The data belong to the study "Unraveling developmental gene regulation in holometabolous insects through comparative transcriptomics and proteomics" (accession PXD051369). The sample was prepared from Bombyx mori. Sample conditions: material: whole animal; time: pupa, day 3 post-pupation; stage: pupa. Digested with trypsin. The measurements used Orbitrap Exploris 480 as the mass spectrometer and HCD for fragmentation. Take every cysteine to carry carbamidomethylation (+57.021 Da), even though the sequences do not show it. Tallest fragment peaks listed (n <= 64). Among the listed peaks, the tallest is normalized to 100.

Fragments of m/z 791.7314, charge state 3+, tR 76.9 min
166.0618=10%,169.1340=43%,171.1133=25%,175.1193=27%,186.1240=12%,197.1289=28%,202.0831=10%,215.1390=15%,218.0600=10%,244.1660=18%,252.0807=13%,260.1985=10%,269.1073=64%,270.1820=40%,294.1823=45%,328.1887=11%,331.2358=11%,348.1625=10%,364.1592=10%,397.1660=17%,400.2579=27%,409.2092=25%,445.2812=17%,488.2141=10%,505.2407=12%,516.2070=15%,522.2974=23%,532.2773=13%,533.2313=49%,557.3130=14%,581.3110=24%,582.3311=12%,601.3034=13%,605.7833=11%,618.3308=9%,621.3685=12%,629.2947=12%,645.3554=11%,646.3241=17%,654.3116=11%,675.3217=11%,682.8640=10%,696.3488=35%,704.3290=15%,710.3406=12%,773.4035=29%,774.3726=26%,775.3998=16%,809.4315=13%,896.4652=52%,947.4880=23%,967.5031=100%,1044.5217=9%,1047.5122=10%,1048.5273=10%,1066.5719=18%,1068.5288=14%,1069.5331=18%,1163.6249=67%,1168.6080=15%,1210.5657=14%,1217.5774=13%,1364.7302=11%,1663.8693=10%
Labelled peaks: 175.1193 is y1, 696.3488 is y5, 809.4315 is y6, 896.4652 is y7, 967.5031 is y8, 1066.5719 is y9, 1163.6249 is y10, 269.1073 is b2, 397.1660 is b3, 710.3406 is b6, 1210.5657 is b11, 605.7833 is b11++, 654.3116 is b12++, 1044.5217 is y19-NH3++, 774.3726 is b15-NH3++
Best candidate: MHQQGKPTSTNPVASIYAWTR - confident
Mods: none
Mass error: +1.2 ppm
Cleavages seen: 10 of 20
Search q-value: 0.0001
Source protein: Isocitrate dehydrogenase [NADP] (100101164, Q1HQ47)
Observed mass: 2372.172 Da